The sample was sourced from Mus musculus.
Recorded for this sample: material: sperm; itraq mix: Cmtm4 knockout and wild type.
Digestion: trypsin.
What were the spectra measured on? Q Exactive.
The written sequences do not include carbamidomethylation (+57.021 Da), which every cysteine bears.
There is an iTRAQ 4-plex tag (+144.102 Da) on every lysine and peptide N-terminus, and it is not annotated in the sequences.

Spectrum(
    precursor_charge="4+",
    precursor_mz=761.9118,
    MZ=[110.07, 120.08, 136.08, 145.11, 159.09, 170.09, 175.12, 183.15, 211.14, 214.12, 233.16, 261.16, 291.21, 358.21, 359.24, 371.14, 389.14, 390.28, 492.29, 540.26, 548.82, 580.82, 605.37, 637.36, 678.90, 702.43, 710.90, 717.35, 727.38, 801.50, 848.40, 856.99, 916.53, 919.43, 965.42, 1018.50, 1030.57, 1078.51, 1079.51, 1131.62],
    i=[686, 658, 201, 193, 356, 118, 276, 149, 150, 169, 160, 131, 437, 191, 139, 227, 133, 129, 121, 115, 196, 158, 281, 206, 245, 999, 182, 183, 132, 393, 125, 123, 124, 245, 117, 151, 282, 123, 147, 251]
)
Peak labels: 702.43 [y(6)]; 110.07 [Imm-H]; 120.08 [Imm-F]; 801.50 [y(7)]; 1030.57 [y(9)]; 175.12 [y(1)]; 1131.62 [y(10)]; 637.36 [b(9)++]; 145.11 [cleaved tag]; 358.21 [int. PFL]; 710.90 [b(10)++]; 233.16 [int. FL-CO]; 580.82 [b(8)++]; 211.14 [int. PL]; 183.15 [int. PL-CO]; 261.16 [int. FL]; 916.53 [y(8)]; 492.29 [y(4)]
Possible identities: {"M(+15.99)QLNRPFLIFIQDHTNDVPLFLGR": 0.90}
Modified residues: oxidation on M1
Molecular formula: C137[13C]3H218N37[15N]O36S
Mass error: -0.2 ppm
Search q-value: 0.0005
Source protein: Alpha-1-antitrypsin 1-6 (Serpina1f, Q9DCQ7)
Position in protein: 382-405
Residues whose order the peaks leave open: M1-L8, I11-H14, P19-L20, F21-G23